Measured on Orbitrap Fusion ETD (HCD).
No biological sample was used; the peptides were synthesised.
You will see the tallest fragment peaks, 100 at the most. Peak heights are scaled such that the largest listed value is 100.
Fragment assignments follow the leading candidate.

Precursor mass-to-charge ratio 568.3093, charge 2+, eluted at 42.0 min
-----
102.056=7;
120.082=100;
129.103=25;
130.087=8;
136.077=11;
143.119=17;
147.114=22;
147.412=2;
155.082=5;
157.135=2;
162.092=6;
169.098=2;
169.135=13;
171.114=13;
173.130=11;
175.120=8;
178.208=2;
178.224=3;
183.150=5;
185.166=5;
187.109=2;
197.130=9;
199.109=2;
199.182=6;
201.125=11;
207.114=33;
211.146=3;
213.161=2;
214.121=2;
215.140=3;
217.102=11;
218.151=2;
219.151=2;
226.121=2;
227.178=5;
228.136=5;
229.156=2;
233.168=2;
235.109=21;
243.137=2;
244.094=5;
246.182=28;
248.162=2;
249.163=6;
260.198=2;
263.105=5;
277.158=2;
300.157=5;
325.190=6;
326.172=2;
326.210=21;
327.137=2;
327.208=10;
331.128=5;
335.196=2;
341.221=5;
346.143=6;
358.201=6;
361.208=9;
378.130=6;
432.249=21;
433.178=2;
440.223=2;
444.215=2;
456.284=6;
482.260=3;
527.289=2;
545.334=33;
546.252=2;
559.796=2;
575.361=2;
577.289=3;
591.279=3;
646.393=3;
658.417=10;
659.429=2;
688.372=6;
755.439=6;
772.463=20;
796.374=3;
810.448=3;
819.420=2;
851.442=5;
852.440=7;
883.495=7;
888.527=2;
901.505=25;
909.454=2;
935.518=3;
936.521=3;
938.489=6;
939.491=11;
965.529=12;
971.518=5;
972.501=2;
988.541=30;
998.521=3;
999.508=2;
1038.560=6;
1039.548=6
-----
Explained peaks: 147.11 (y1 +K) | 246.18 (y2 +V) | 361.21 (y3 +D) | 432.25 (y4 +A) | 545.33 (y5 +L) | 658.42 (y6 +L) | 772.46 (y7 +N) | 901.51 (y8 +E) | 988.54 (y9 +S) | 235.11 (b2 +FS) | 591.28 (b5 +ENL) | 129.10 (y1-H2O) | 130.09 (y1-NH3) | 229.16 (y2-NH3) | 755.44 (y7-NH3) | 883.50 (y8-H2O) | 217.10 (b2-H2O) | 346.14 (b3-H2O) | 207.11 (a2) | 559.80 (p-NH3 2+) | 199.18 (int LL-CO) | 227.18 (int LL) | 228.14 (int NL) | 244.09 (int EN) | 300.16 (int LAD) | 331.13 (int SEN) | 341.22 (int NLL) | 444.22 (int SENL) | 102.06 (E immonium) | 120.08 (F immonium) | 659.43 (y6 isotope)
Candidates: {"FSENLLADVK": "almost certain"}
Elemental formula: C51H82N12O17; Calculated monoisotopic mass: 1134.5921 Da; Precursor error: +10.5 ppm; Backbone bonds with an ion: 9 of 9; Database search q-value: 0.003; Residues the ladder does not order: none